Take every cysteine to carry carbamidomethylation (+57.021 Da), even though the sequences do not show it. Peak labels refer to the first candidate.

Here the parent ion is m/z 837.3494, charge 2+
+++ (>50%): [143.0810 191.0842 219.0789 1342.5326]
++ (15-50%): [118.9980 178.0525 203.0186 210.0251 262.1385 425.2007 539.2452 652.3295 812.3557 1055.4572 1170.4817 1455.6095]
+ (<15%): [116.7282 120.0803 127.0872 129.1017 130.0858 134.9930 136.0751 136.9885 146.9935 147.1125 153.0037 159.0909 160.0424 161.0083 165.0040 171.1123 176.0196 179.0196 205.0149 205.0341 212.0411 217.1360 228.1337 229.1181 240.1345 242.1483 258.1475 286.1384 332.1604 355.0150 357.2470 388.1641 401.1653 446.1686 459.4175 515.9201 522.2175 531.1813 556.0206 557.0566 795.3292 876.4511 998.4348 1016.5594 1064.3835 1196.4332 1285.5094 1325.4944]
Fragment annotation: 147.11: y1 +K, 262.14: y2 +D, 425.20: y3 +Y, 539.25: y4 +N, 652.33: y5 +L, 812.36: y6 +C, 998.43: y7 +W, 1055.46: y8 +G, 1170.48: y9 +D, 1285.51: y10 +D, 1342.53: y11 +G, 1455.61: y12 +I, 219.08: b2 +SM, 332.16: b3 +I, 129.10: y1-H2O, 130.09: y1-NH3, 522.22: y4-NH3, 795.33: y6-NH3, 1325.49: y11-NH3, 191.08: a2, 171.11: internal IG, 228.13: internal LN, 286.14: internal IGD, 388.16: internal CLN, 401.17: internal IGDD, 136.08: imm(Y), 159.09: imm(W)
ID: SMIGDDGWCLNYDK
Confidence: almost certain, 99%
Mods: only the fixed ones
Theoretical neutral mass: 1672.6861 Da
Mass error: -1.1 ppm
Matched intensity: 65%
Bond coverage: 12 of 13

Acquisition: The origin of the sample is Arabidopsis thaliana. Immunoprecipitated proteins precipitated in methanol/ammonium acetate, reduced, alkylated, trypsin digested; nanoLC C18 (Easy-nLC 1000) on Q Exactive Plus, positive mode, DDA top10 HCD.